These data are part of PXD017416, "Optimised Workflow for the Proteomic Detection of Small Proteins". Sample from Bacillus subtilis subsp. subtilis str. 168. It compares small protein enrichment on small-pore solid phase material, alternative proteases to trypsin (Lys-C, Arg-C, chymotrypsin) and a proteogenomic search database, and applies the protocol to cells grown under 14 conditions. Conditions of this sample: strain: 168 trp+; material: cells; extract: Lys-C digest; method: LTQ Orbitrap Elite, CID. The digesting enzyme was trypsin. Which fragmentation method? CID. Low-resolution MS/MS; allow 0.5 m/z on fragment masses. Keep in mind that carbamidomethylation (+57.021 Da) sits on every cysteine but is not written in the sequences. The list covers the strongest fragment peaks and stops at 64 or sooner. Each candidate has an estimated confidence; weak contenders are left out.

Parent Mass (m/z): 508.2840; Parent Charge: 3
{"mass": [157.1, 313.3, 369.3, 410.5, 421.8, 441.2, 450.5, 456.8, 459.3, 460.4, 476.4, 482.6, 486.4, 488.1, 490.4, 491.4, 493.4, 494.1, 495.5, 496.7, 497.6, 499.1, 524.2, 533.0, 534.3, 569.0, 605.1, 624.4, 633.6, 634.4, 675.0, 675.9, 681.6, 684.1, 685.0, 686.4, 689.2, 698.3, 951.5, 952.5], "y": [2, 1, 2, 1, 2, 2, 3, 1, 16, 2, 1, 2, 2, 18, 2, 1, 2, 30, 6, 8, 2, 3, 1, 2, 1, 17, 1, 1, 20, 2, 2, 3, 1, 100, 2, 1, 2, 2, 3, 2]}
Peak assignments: y4 (459.3); y7(2+) (421.8); y8(2+) (495.5); y9(2+) (569.0); y10(2+) (633.6); y11(2+) (684.1); b1 (157.1); b7 (951.5); b8(2+) (533.0); b11(2+) (689.2); y8-H2O(2+) (486.4); y11-H2O(2+) (675.0); b3-H2O (369.3); y4 iso1 (460.4); b7 iso1 (952.5)
First choice: (+43.01)-ITEFFRNLPSKK
How sure: very likely, 90%
Theoretical neutral mass: 1521.8304 Da
Error: -0.1 ppm
Intensity explained: 66%
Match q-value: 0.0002
Protein match: Uncharacterized protein YhfH (yhfH, O07606)
Residues: 7-18